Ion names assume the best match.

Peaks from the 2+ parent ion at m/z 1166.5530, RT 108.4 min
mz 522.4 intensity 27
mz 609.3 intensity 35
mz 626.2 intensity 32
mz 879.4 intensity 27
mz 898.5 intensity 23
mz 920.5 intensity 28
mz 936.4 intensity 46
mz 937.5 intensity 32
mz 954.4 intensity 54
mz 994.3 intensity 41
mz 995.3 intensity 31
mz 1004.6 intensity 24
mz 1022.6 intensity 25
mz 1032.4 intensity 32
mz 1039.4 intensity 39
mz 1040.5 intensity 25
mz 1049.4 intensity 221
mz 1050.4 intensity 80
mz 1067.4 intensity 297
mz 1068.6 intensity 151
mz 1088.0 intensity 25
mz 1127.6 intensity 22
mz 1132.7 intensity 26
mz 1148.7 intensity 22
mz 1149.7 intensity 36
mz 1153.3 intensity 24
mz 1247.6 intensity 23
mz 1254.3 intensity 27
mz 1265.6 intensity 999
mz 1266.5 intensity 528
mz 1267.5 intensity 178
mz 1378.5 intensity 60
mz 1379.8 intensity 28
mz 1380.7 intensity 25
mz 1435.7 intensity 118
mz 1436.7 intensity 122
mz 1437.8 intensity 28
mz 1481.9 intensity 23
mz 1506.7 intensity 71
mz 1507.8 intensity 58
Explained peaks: 609.3 y5; 626.2 b4; 879.4 b7-18; 936.4 b8-18; 937.5 b8-18 isotope; 954.4 b8; 1039.4 a9; 1049.4 b9-18; 1067.4 b9; 1068.6 b9 isotope; 1247.6 y11-18; 1265.6 y11; 1266.5 y11 isotope; 1378.5 y12; 1435.7 y13; 1436.7 y13 isotope; 1506.7 y14; 1507.8 y14 isotope
Likeliest peptide: YWFESLAGIPCDVEIASEFR
Estimated probability: 0.90
Could also be: nothing close
Mass error: +1.4 ppm | Backbone bonds with an ion: 6 of 19 | Order not fixed by the main ion series: Y1-E4, S5-L6, P10-I15, A16-R20

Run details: Proteins were digested with trypsin. Peptides were fragmented with CID and the spectra were recorded on LTQ Orbitrap Elite. Fragment m/z values are accurate only to about 0.5.